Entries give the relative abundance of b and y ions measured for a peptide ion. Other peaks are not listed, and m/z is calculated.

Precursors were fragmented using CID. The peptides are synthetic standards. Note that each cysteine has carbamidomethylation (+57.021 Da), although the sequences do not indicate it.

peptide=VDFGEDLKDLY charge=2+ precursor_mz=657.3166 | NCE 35
'1214.558' '4' y(10)+
'1132.552' '100' b(10)+
'1099.531' '22' y(9)+
'1019.468' '29' b(9)+
'952.462' '18' y(8)+
'904.441' '8' b(8)+
'895.441' '10' y(7)+
'776.346' '20' b(7)+
'766.398' '17' y(6)+
'651.371' '4' y(5)+
'607.782' '44' y(10)++
'566.780' '46' b(10)++
'550.269' '43' y(9)++
'548.235' '14' b(5)+
'538.287' '19' y(4)+
'510.238' '19' b(9)++
'476.735' '2' y(8)++
'452.724' '4' b(8)++
'448.224' '2' y(7)++
'419.193' '2' b(4)+
'410.192' '4' y(3)+
'383.703' '1' y(6)++
'362.171' '4' b(3)+
'326.189' '1' y(5)++
'295.165' '4' y(2)+
'215.103' '8' b(2)+

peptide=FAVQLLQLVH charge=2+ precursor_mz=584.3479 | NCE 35
'1020.620' '4' y(9)+
'1012.619' '27' b(9)+
'949.583' '31' y(8)+
'913.551' '16' b(8)+
'850.515' '70' y(7)+
'800.466' '27' b(7)+
'722.456' '84' y(6)+
'672.408' '49' b(6)+
'609.372' '100' y(5)+
'559.324' '49' b(5)+
'510.814' '6' y(9)++
'496.288' '71' y(4)+
'475.295' '76' y(8)++
'446.240' '16' b(4)+
'425.761' '13' y(7)++
'368.229' '37' y(3)+
'318.181' '19' b(3)+
'255.145' '12' y(2)+
'219.113' '43' b(2)+

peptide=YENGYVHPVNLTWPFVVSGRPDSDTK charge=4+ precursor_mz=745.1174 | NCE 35
'1158.582' '8' b(20)++
'1059.489' '15' b(9)+
'1058.047' '38' y(19)++
'960.421' '23' b(8)+
'863.368' '8' b(7)+
'857.771' '69' y(23)+++
'846.423' '31' y(15)++
'795.899' '31' y(14)++
'787.375' '8' b(13)++
'784.410' '23' y(21)+++
'751.387' '8' y(20)+++
'705.701' '31' y(19)+++
'702.859' '100' y(13)++
'468.909' '8' y(13)+++
'450.219' '8' y(4)+
'293.113' '31' b(2)+
'248.160' '15' y(2)+

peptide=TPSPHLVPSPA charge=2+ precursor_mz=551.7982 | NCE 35
'916.489' '59' b(9)+
'904.489' '5' y(9)+
'829.457' '4' b(8)+
'817.457' '3' y(8)+
'732.404' '100' b(7)+
'720.404' '2' y(7)+
'633.336' '23' b(6)+
'583.345' '2' y(6)+
'520.251' '16' b(5)+
'507.274' '18' b(10)++
'501.274' '7' y(10)++
'470.261' '24' y(5)+
'458.748' '8' b(9)++
'452.748' '4' y(9)++
'415.232' '2' b(8)++
'383.193' '2' b(4)+
'371.193' '60' y(4)+
'274.140' '4' y(3)+
'199.108' '2' b(2)+
'187.108' '36' y(2)+

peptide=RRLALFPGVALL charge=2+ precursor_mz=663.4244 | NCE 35
'1194.747' '2' b(11)+
'1169.740' '1' y(11)+
'1081.663' '4' b(10)+
'1010.626' '2' b(9)+
'911.557' '2' b(8)+
'854.536' '2' b(7)+
'757.483' '11' b(6)+
'716.434' '2' y(7)+
'610.415' '10' b(5)+
'597.877' '67' b(11)++
'585.374' '7' y(11)++
'569.366' '19' y(6)+
'541.335' '100' b(10)++
'505.817' '22' b(9)++
'497.331' '17' b(4)+
'472.313' '1' y(5)+
'456.282' '14' b(8)++
'415.292' '2' y(4)+
'379.245' '2' b(6)++
'316.223' '2' y(3)+
'313.210' '2' b(2)+
'245.186' '6' y(2)+

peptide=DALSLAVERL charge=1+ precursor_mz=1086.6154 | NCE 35
'971.588' '100' y(9)+
'955.521' '16' b(9)+
'900.551' '2' y(8)+
'787.467' '2' y(7)+
'700.435' '2' y(6)+
'670.377' '2' b(7)+
'587.351' '2' y(5)+
'571.309' '3' b(6)+

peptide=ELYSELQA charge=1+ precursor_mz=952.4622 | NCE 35
'863.415' '100' b(7)+
'735.356' '80' b(6)+
'710.336' '14' y(6)+
'622.272' '26' b(5)+
'547.272' '9' y(5)+
'493.229' '9' b(4)+
'460.240' '1' y(4)+
'406.197' '5' b(3)+
'331.198' '3' y(3)+

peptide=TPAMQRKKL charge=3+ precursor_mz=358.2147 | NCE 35
'486.295' '100' y(8)++
'471.271' '11' b(8)++
'437.768' '73' y(7)++
'407.224' '3' b(7)++
'402.250' '9' y(6)++
'343.176' '38' b(6)++
'336.729' '2' y(5)++
'260.197' '2' y(2)+
'199.108' '9' b(2)+
'132.102' '3' y(1)+

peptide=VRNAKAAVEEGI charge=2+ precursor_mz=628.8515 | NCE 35
'1068.580' '4' b(10)+
'1001.526' '14' y(10)+
'939.537' '51' b(9)+
'816.446' '4' y(8)+
'810.494' '100' b(8)+
'711.426' '44' b(7)+
'688.351' '11' y(7)+
'640.389' '26' b(6)+
'617.314' '14' y(6)+
'579.317' '14' y(11)++
'569.352' '53' b(5)+
'563.304' '61' b(11)++
'546.277' '40' y(5)+
'534.793' '65' b(10)++
'470.272' '22' b(9)++
'447.209' '18' y(4)+
'444.245' '1' y(9)++
'441.257' '39' b(4)+
'408.727' '3' y(8)++
'405.751' '14' b(8)++
'370.220' '11' b(3)+
'356.217' '6' b(7)++
'320.698' '3' b(6)++
'318.166' '6' y(3)+
'256.177' '8' b(2)+
'189.123' '2' y(2)+

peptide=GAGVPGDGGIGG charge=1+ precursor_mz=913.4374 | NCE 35
'838.405' '20' b(11)+
'785.379' '5' y(10)+
'781.384' '21' b(10)+
'728.357' '2' y(9)+
'668.300' '2' b(9)+
'629.289' '100' y(8)+
'611.278' '4' b(8)+
'554.257' '4' b(7)+

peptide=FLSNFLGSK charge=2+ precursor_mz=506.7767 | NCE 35
'866.441' '1' b(8)+
'865.478' '3' y(8)+
'752.394' '100' y(7)+
'722.387' '2' b(6)+
'665.362' '5' y(6)+
'551.319' '2' y(5)+
'404.250' '3' y(4)+
'348.192' '2' b(3)+
'291.166' '5' y(3)+
'261.160' '19' b(2)+
'234.145' '3' y(2)+

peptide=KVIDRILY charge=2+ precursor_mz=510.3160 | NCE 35
'891.530' '62' y(7)+
'838.551' '7' b(7)+
'792.461' '100' y(6)+
'725.467' '14' b(6)+
'679.377' '21' y(5)+
'612.383' '8' b(5)+
'564.350' '21' y(4)+
'456.282' '11' b(4)+
'446.269' '1' y(7)++
'419.779' '69' b(7)++
'363.237' '8' b(6)++
'341.255' '5' b(3)+
'340.192' '1' y(5)++
'306.695' '3' b(5)++
'295.165' '8' y(2)+
'228.171' '6' b(2)+
'182.081' '5' y(1)+

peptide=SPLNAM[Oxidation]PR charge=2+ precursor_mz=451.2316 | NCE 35
'717.371' '82' y(6)+
'630.292' '12' b(6)+
'604.287' '100' y(5)+
'490.244' '60' y(4)+
'483.256' '12' b(5)+
'419.207' '73' y(3)+
'412.219' '24' b(4)+
'407.716' '75' y(7)++
'359.189' '46' y(6)++
'302.647' '2' y(5)++
'298.176' '30' b(3)+
'272.172' '49' y(2)+
'185.092' '30' b(2)+
'175.119' '1' y(1)+

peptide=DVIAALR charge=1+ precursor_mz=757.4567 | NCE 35
'642.430' '100' y(6)+
'583.345' '3' b(6)+
'543.361' '3' y(5)+
'470.261' '17' b(5)+
'430.277' '3' y(4)+
'399.224' '10' b(4)+
'359.240' '2' y(3)+
'328.187' '8' b(3)+
'288.203' '1' y(2)+